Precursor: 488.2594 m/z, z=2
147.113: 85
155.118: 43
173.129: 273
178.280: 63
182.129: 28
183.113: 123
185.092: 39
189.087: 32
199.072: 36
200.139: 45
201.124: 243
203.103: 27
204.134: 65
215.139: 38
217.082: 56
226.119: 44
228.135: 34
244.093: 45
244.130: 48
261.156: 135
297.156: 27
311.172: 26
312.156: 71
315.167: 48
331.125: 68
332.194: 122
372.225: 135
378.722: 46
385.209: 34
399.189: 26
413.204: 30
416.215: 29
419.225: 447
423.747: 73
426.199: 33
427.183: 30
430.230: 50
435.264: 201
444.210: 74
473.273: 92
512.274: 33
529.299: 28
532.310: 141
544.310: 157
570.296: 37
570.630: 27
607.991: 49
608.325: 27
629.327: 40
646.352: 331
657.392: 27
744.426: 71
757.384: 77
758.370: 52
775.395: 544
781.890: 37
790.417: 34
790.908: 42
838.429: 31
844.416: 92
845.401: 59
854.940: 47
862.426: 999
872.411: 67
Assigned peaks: 147.113 (y1 +K), 261.156 (y2 +N), 332.194 (y3 +A), 419.225 (y4 +S), 532.310 (y5 +I), 646.352 (y6 +N), 775.395 (y7 +E), 862.426 (y8 +S), 201.124 (b2 +LS), 444.210 (b4 +EN), 244.130 (y2-NH3), 315.167 (y3-NH3), 629.327 (y6-NH3), 757.384 (y7-H2O), 758.370 (y7-NH3), 844.416 (y8-H2O), 845.401 (y8-NH3), 183.113 (b2-H2O), 312.156 (b3-H2O), 426.199 (b4-H2O), 427.183 (b4-NH3), 173.129 (a2), 416.215 (a4), 189.087 (internal SE-CO), 199.072 (internal SE-H2O), 200.139 (internal NI-CO), 217.082 (internal SE), 228.135 (internal NI), 244.093 (internal EN), 331.125 (internal SEN)
Peptide matches:
* LSENISANK (0.99)
Molecular formula: C40H70N12O16 | Theoretical neutral mass: 974.5033 Da | Mass error: +1.0 ppm | Backbone bonds with an ion: 8 of 8 | Source protein: Centlein (CNTLN, Q9NXG0) | Location: 482-490 | Measured neutral mass: 974.504 Da | Residues the ladder does not order: none

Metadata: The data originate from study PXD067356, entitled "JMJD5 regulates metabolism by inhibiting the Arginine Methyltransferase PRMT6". The study covers Homo sapiens and Mus musculus. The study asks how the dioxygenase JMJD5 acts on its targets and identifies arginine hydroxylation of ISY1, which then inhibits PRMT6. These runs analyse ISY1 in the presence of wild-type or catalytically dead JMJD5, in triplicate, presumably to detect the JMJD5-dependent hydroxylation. Conditions of this sample: genotype: JMJD5 catalytically dead mutant. Protease: trypsin. Acquisition details: instrument Orbitrap Fusion Lumos, fragmentation HCD.